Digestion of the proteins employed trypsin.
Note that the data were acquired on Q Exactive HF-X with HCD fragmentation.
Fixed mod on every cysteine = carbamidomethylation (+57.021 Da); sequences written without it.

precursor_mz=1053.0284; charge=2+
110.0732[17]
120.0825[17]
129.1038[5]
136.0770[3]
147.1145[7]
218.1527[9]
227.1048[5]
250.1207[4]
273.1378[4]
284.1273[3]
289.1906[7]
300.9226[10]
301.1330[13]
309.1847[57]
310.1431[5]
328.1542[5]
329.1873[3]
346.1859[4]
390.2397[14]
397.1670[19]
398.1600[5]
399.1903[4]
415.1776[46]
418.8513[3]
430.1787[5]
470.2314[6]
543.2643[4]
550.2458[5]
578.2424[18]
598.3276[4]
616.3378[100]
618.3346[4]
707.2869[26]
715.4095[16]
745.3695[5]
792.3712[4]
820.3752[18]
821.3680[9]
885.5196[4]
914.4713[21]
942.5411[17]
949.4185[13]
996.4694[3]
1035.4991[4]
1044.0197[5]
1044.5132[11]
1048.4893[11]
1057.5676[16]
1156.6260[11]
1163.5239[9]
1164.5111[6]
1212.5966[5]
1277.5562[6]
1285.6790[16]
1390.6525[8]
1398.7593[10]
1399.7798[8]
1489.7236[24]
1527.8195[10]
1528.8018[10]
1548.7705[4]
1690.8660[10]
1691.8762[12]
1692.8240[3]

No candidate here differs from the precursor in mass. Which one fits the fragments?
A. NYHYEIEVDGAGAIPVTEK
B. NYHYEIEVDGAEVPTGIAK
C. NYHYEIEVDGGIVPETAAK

Which one? C, NYHYEIEVDGGIVPETAAK.

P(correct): 0.99
Peak identities: y1 = 147.11 | y2 = 218.15 | y3 = 289.19 | y4 = 390.24 | y6 = 616.34 | y7 = 715.41 | y9 = 885.52 | y10 = 942.54 | y11 = 1057.57 | y12 = 1156.63 | y13 = 1285.68 | y14 = 1398.76 | y15 = 1527.82 | y16 = 1690.87 | y17^2 = 914.47 | b3 = 415.18 | b4 = 578.24 | b5 = 707.29 | b6 = 820.38 | b7 = 949.42 | b8 = 1048.49 | b9 = 1163.52 | b11 = 1277.56 | b12 = 1390.65 | b13 = 1489.72 | b13^2 = 745.37 | y1-H2O = 129.10 | y6-H2O = 598.33 | b3-H2O = 397.17 | a2 = 250.12 | a4 = 550.25 | parent-H2O^2 = 1044.02 | parent-NH3^2 = 1044.51 | int. PE = 227.10 | int. YH-CO = 273.14 | int. YH = 301.13 | int. PET-H2O = 310.14 | int. PET = 328.15 | int. PETA = 399.19 | int. HYE = 430.18 | int. PETAA = 470.23 | int. HYEI = 543.26 | imm. H = 110.07 | imm. Y = 136.08 | y16 M+1 = 1691.88